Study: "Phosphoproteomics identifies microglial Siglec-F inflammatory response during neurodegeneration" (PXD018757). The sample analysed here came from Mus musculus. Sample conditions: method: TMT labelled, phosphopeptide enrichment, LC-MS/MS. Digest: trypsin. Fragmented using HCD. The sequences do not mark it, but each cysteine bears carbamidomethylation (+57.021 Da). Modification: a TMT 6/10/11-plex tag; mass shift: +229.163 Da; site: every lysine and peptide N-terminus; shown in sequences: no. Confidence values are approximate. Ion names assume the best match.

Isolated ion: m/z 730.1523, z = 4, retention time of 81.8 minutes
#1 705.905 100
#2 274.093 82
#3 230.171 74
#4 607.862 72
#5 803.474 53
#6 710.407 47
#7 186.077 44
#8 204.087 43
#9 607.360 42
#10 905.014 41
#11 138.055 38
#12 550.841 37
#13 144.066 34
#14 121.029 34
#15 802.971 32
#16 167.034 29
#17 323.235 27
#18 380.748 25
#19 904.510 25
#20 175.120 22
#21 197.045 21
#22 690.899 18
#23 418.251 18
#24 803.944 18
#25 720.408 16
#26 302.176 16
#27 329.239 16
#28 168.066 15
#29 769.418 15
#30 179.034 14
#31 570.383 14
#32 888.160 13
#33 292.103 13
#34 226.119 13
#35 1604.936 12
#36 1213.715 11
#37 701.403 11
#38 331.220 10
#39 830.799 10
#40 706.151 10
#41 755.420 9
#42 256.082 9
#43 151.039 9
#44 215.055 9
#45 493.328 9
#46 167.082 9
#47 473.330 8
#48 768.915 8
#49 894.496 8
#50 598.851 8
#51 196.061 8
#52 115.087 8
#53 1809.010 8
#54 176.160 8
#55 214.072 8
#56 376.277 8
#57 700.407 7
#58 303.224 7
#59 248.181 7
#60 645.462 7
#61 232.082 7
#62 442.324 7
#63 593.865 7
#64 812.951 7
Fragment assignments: 175.120: y1, 645.462: y3, 323.235: y3(2+), 380.748: y4(2+), 1213.715: y8, 607.360: y8(2+), 720.408: y10(2+), 331.220: b1, 418.251: b2, 493.328: b5(2+), 550.841: b6(2+), 607.862: b7(2+), 598.851: b7-18(2+), 690.899: b9-98(2+), 803.944: b11-98(2+), 303.224: a1, 701.403: int DDIK, 230.171: cleaved tag
Best candidate: TSPLKDNPS[+79.9663]PEPQLDDIKR
Confidence: confident, 99%
Mods: phosphorylation on S9
Molecular formula: C116[13C]12H213N29[15N]3O42P
Monoisotopic mass: 2916.5566 Da
Precursor mass error: +8.0 ppm
Explained intensity: 31%
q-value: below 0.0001
Precursor neutral mass: 2916.580 Da